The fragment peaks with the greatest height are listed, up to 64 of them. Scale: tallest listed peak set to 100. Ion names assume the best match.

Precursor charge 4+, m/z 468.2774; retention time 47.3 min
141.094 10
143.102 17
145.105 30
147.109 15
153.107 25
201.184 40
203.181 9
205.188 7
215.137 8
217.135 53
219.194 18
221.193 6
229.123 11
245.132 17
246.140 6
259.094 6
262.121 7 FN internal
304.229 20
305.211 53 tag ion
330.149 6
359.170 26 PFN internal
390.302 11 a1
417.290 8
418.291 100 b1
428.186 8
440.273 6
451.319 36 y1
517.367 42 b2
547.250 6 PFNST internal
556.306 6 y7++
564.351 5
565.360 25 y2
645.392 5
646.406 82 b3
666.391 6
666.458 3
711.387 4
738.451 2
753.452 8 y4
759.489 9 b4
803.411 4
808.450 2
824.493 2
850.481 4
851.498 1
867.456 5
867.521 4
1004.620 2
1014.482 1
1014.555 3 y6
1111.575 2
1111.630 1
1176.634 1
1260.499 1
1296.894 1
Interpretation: [iTRAQ8plex]-IVEIPFNSTNK[iTRAQ8plex] - 99%
PTMs: an iTRAQ 8-plex tag on the N-terminus and an iTRAQ 8-plex tag on K11
Chemical formula: C71[13C]14H140N20[15N]2O24
Calculated monoisotopic mass: 1869.0821 Da
Backbone bonds with an ion: 8 of 10
Protein: Sodium/potassium-transporting ATPase subunit alpha-1 (ATP1A1, P05023)
Residues whose order the peaks leave open: F6-N7, S8-T9

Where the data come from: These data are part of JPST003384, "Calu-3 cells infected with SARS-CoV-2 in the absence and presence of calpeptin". Sample organism: Homo sapiens. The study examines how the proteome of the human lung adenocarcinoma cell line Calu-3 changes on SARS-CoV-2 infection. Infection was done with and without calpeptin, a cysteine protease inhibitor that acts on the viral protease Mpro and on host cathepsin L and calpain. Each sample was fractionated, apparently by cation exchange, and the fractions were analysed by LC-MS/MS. The sample: strain: Calu-3; material: cells. Enzyme: trypsin. Instrument used: TripleTOF 5600.